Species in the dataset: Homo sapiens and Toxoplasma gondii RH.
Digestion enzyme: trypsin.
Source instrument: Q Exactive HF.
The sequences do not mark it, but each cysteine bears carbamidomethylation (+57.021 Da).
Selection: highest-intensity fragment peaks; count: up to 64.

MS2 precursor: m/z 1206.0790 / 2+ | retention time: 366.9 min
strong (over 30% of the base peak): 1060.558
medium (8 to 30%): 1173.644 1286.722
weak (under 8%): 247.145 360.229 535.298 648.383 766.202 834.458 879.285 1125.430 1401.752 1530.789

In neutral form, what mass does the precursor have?
Subtract 1.00728 from the m/z and multiply the result by 2: 2410.143 Da.

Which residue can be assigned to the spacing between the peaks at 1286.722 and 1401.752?
The two peaks differ by 115.030; this matches aspartate (D), residue mass 115.027.

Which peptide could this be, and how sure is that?
VFIMDDCEDLIPEWLNFVR
Certainty: confident, 99%

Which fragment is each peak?
b2 at 247.145, b3 at 360.229, y4 at 535.298, y5 at 648.383, y6 at 834.458, y8 at 1060.558, b9 at 1125.430, y9 at 1173.644, y10 at 1286.722, y11 at 1401.752, y12 at 1530.789

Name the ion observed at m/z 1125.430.
Ion b9 is the peak at m/z 1125.430: the first 9 residues (VFIMDDCED), charge 1+.

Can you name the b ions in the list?
b2, b3 and b9.